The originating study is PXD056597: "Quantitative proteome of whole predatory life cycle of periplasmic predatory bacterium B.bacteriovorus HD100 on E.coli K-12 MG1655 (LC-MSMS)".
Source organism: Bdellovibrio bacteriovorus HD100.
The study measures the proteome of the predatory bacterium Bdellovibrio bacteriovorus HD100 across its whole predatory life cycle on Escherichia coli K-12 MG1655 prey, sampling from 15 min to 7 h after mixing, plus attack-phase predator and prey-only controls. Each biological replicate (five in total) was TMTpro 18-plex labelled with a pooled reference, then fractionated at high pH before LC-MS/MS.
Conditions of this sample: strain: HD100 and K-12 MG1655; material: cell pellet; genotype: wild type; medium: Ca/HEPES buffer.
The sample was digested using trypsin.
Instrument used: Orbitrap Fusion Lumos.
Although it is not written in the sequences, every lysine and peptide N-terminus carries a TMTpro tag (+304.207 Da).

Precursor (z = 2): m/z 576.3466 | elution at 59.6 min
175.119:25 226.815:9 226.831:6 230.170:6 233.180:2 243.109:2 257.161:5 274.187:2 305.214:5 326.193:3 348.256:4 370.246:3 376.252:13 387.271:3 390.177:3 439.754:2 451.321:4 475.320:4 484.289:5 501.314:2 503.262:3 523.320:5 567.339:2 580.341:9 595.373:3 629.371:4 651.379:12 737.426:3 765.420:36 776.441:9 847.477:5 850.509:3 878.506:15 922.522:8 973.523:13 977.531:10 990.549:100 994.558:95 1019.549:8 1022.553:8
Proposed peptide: AFGANLVR - possible or AFGANIVR - unlikely
Labelled peaks (best match):
| m/z | ion |
|---|---|
| 175.119 | y1 |
| 243.109 | internal-GAN |
| 257.161 | y2-NH3 |
| 274.187 | y2 |
| 305.214 | whole tag |
| 348.256 | a1 |
| 370.246 | y3-NH3 |
| 376.252 | b1 |
| 387.271 | y3 |
| 390.177 | internal-FGAN |
| 484.289 | y4-NH3 |
| 501.314 | y4 |
| 523.320 | b2 |
| 567.339 | precursor-H2O^2+ |
| 580.341 | b3 |
| 629.371 | y6 |
| 651.379 | b4 |
| 737.426 | a5 |
| 765.420 | b5 |
| 776.441 | y7 |
| 850.509 | a6 |
| 878.506 | b6 |